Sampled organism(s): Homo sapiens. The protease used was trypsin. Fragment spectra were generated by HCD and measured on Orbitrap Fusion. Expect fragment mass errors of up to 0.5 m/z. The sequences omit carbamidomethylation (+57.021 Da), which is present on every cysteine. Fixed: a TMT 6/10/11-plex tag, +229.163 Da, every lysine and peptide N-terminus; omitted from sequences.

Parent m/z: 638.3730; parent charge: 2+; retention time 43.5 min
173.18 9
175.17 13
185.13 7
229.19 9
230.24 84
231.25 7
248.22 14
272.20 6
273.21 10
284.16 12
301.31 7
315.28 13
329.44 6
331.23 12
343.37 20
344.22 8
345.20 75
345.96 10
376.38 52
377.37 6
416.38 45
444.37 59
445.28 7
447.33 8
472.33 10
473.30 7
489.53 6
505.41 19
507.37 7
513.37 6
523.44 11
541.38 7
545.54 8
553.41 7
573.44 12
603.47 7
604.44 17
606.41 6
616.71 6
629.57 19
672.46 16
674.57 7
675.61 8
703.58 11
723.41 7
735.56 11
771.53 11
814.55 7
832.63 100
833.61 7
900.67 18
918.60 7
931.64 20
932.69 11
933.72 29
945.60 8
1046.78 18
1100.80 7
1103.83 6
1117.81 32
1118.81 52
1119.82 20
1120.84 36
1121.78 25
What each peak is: 832.63 = y5, 345.20 = b1, 444.37 = b2, 376.38 = y1, 416.38 = a2, 931.64 = y6, 505.41 = y2, 629.57 = precursor-H2O(2+), 900.67 = b6, 604.44 = y3, 672.46 = b4, 523.44 = b3-H2O, 932.69 = y6 13C, 771.53 = b5, 735.56 = y4, 833.61 = y5 13C, 445.28 = b2 13C, 814.55 = y5-H2O, 541.38 = b3, 377.37 = y1 13C, 513.37 = a3
Possible peptides:
- DVPMVEK (99%)
Mods: only the fixed ones
Molecular formula: C51[13C]8H100N10[15N]2O16S
Theoretical neutral mass: 1274.7310 Da
Error: +0.3 ppm
Matched intensity: 46%
Cleavages seen: 6 of 6
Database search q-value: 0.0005
Organism: Homo sapiens
Precursor neutral mass: 1274.731 Da
Residues whose order the peaks leave open: none